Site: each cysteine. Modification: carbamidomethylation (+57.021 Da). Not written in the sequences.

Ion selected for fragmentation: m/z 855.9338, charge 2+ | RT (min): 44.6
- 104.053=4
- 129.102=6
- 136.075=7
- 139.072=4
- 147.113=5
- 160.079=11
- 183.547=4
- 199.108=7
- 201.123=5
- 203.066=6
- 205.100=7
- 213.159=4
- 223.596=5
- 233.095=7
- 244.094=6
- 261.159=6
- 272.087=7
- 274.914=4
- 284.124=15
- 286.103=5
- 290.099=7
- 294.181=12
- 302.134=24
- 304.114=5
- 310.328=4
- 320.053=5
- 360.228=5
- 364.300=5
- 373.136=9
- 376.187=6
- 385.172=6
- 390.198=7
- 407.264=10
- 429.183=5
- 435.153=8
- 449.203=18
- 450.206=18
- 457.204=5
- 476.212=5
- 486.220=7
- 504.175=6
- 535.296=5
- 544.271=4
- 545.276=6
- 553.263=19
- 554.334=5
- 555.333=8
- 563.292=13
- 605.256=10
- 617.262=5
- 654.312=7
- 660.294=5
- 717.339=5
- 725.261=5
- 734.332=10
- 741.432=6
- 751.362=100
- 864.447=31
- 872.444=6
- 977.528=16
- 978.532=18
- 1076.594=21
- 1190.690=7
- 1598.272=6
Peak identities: 751.362 y6+, 864.447 y7+, 1076.594 y9+, 553.263 y4+, 978.532 y8+ isotope, 977.528 y8+, 605.256 PTYNE internal, 734.332 b7+, 435.153 b4+, 205.100 a2+, 272.087 SDS-H2O internal, 233.095 b2+, 290.099 SDS internal, 390.198 y3+, 136.075 imm. Y, 654.312 y5+, 199.108 PT internal, 129.102 y1-H2O+, 203.066 SD internal, 244.094 NE internal, 504.175 b5-H2O+, 304.114 TSD internal, 476.212 PTYN internal, 147.113 y1+, 617.262 b6-H2O+, 201.123 SI internal, 286.103 TSD-H2O internal, 213.159 IV internal, 104.053 imm. M
Shortlist:
1) MTSDSIVIIPTYNEK, confident
Elemental formula: C75H123N17O26S
Calculated mass: 1709.8546 Da
Matched intensity: 57%
Bonds covered: 10 of 14
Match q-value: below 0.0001
Measured neutral mass: 1709.853 Da

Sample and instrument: Species: Prevotella intermedia ATCC 25611 = DSM 20706. Experimental condition: strain: ATCC 25611. Protein digestion was performed with trypsin. Instrument used: Orbitrap Fusion Lumos.